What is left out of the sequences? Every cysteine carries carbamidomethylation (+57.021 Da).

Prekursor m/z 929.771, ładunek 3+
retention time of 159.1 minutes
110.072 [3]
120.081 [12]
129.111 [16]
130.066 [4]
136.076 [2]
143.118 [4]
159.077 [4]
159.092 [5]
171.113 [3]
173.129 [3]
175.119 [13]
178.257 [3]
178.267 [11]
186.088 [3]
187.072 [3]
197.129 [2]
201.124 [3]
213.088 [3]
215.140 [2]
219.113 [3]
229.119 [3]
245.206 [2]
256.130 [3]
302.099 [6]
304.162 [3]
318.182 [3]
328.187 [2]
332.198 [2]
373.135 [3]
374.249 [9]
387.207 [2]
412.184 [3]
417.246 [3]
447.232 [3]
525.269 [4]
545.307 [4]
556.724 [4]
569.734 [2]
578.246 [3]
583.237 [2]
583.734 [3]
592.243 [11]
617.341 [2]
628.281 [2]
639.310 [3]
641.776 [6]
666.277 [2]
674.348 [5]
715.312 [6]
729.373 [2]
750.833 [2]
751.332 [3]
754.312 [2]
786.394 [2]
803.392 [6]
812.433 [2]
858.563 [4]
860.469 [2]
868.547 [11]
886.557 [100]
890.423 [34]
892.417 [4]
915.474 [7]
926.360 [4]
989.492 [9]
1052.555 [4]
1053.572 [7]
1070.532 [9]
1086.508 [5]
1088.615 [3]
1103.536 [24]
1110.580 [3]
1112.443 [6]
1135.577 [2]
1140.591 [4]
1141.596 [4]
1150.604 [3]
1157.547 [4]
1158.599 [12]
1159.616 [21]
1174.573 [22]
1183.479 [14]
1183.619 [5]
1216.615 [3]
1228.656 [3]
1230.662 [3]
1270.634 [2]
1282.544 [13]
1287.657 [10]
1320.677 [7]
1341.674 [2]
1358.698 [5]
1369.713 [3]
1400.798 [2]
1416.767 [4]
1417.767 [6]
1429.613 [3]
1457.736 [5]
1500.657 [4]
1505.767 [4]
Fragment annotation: 175.119 (y1); 304.162 (y2); 417.246 (y3); 545.307 (y4); 674.348 (y5); 803.392 (y6); 890.423 (y7); 989.492 (y8); 1103.536 (y9); 1174.573 (y10); 1287.657 (y11); 1358.698 (y12); 1505.767 (y13); 159.077 (b2); 754.312 (b7); 926.360 (b9); 1112.443 (b10); 556.724 (b10 2+); 1183.479 (b11); 592.243 (b11 2+); 1282.544 (b12); 641.776 (b12 2+); 1429.613 (b13); 715.312 (b13 2+); 1500.657 (b14); 750.833 (b14 2+); 1086.508 (y9-NH3); 1157.547 (y10-NH3); 1270.634 (y11-NH3); 1341.674 (y12-NH3); 583.237 (b11-H2O 2+); 583.734 (b11-NH3 2+); 143.118 (int AV-CO); 171.113 (int AV); 186.088 (int QG); 219.113 (int FA); 318.182 (int AVF); 332.198 (int FAL); 110.072 (imm(H)); 120.081 (imm(F)); 159.092 (imm(W)); 751.332 (b14 2+ 13C)
Candidates, best first:
#1 ASSENHQGDWAVFALANVSEEQLER - secure, 99%
Modified residues: none | Explained intensity: 44% | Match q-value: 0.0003 | Measured neutral mass: 2786.291 Da | Order taken from the database: A1-S2, S3-Q7, G8-D9

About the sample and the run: The biological material was derived from Rhizobium etli CFN 42. Conditions of this sample: strain: CFN42; material: free-living cells; setting: free-living culture; time: 6 h growth; medium: minimal medium with ammonium chloride and succinate. Digested with trypsin. Spectra from LTQ, fragmentation method HCD.